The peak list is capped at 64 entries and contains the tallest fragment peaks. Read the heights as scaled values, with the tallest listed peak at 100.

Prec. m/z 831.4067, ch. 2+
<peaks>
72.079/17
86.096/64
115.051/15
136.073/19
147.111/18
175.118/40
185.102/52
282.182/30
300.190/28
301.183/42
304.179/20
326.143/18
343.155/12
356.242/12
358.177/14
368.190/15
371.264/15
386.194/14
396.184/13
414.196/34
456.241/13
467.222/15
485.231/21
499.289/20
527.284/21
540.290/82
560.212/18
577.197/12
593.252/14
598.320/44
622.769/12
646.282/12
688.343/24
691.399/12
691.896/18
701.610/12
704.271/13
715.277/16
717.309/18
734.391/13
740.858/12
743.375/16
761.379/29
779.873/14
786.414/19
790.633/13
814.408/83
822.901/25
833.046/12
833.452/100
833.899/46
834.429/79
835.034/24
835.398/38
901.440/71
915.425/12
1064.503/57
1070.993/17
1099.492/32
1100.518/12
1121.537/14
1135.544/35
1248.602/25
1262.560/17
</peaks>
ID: IADGGLAYSPEDAVQR (strong)
Modifications: none
Monoisotopic mass: 1660.8057 Da
Intensity explained: 35%
Bond coverage: 6 of 15
Peak labels: 72.079 immonium V, 86.096 immonium L/I, 136.073 immonium Y, 175.118 y1, 396.184 b5-H2O, 414.196 b5, 499.289 a6, 527.284 b6, 598.320 b7, 743.375 b8-H2O, 761.379 b8, 814.408 y7, 822.901 parent-NH3++, 901.440 y8, 1064.503 y9, 1135.544 y10
Likely interfering peptide: VSLVYGQMNEPPGNR (2+, m/z 830.90): 300.190 b3, 540.290 y5, 1099.492 y10, 1121.537 b10, 1262.560 y11

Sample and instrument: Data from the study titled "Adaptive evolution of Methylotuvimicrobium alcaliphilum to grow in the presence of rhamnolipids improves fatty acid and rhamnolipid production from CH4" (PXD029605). The sample analysed here came from Methylotuvimicrobium alcaliphilum 20Z. The sample: material: cells; medium: Pi medium with methane. The proteins had been digested by trypsin. The instrument used was 6550 iFunnel Q-TOF LC/MS.